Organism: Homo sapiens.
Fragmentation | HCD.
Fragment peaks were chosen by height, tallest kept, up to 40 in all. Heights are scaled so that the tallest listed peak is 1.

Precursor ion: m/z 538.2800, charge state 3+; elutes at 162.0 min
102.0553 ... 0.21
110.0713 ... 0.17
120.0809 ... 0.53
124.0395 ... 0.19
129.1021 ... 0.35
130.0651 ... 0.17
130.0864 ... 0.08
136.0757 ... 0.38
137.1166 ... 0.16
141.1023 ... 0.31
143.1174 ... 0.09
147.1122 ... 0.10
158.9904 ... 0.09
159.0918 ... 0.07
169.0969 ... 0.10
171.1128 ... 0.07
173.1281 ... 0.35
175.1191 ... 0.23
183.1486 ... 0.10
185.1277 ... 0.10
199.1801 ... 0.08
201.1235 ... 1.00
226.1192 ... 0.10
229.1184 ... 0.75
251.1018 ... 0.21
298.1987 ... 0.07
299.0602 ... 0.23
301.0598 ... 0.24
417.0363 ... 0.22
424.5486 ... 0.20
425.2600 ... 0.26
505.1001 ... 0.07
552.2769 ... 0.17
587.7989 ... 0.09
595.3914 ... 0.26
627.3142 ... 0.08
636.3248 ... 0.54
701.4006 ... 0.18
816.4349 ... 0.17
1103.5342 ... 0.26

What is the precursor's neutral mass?
By the relation M = (m/z − 1.00728) × 3, M is 1611.818 Da.

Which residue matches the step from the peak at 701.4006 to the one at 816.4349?
Peak-to-peak difference 115.0343; matches aspartate (D), residue mass 115.0269.

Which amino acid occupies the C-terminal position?
Arginine (R)

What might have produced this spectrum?
* DLLPAGTEDYIHIR (0.90)

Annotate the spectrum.
a2: 201.12
b2: 229.12
y11++: 636.32
immonium Y: 136.08
internal-PA-CO: 141.10
y3: 425.26
y9: 1103.53
y1: 175.12
immonium E: 102.06
y11+++: 424.55
y5: 701.40
immonium H: 110.07
y6: 816.43
y9++: 552.28
internal-PA: 169.10
internal-PAG: 226.12
y10++: 587.80
y11-H2O++: 627.31